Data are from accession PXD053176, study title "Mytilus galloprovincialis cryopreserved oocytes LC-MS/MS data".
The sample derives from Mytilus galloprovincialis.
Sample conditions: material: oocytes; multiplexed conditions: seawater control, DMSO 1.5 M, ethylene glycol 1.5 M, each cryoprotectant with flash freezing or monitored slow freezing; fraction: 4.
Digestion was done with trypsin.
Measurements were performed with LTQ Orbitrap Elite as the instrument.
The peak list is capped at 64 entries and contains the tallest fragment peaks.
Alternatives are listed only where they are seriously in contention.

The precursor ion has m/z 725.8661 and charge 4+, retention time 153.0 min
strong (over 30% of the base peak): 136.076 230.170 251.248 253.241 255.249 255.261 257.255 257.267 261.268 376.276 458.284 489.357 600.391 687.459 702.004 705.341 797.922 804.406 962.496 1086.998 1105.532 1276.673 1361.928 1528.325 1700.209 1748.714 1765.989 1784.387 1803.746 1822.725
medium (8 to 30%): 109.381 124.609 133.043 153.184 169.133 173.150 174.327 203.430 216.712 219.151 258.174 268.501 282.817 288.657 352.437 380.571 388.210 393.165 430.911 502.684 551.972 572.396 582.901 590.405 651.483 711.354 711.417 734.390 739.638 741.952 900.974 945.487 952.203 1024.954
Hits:
#1 [TMT6plex]-VDC[Carbamidomethyl]TVETALC[Carbamidomethyl]ADNDVTGYPTIK[TMT6plex] (confidence 0.90)
Calculated mass: 2899.4349 Da
Matched intensity: 23%
Cleavages seen: 7 of 21
Protein: Thioredoxin domain-containing protein 5 (MGAL_10B041593, A0A8B6BT38)
Position in protein: 83-104
Taxon: Mytilus galloprovincialis
Residues the ladder does not order: V1-T4, E6-A8, L9-Y18
Ions assigned: 230.170 whole tag; 376.276 y1; 136.076 immonium Y; 1105.532 b8; 705.341 b4; 489.357 y2; 687.459 y4; 804.406 b5; 133.043 immonium C(cam); 590.405 y3; 572.396 y3-H2O